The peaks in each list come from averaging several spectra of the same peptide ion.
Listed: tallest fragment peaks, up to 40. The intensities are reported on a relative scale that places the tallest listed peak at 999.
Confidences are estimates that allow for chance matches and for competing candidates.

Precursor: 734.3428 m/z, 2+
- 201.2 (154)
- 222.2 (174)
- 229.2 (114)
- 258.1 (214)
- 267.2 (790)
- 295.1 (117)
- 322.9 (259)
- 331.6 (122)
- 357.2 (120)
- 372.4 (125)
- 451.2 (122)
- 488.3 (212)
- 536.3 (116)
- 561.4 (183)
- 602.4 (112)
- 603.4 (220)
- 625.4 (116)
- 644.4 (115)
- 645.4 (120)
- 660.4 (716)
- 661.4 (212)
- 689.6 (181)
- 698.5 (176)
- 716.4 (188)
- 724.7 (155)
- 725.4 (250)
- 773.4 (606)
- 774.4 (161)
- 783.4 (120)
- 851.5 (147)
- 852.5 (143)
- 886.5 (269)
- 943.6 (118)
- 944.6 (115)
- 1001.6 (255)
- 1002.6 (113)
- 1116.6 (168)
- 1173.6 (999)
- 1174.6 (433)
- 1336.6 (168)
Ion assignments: [(488.3, "y4"), (603.4, "y5 +D"), (660.4, "y6 +G"), (773.4, "y7 +L"), (886.5, "y8 +L"), (1001.6, "y9 +D"), (1116.6, "y10 +D"), (1173.6, "y11 +G"), (1336.6, "y12 +Y"), (295.1, "b2 +MY"), (229.2, "y2-NH3"), (267.2, "a2"), (725.4, "precursor-H2O^2"), (661.4, "y6 iso1"), (774.4, "y7 iso1"), (1002.6, "y9 iso1"), (1174.6, "y11 iso1")]
Sequence: MYGDDLLGDEIAR
Assignment confidence: 99%
Modifications: none
Monoisotopic mass: 1466.6711 Da
From protein: Cytoplasmic trehalase (treF, P62601)
Residues: 479-491
Residues whose order the peaks leave open: E10-R13

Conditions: The biological material was derived from Escherichia coli. Dissociation method: HCD. MS2 resolution: low (0.5 m/z tolerance).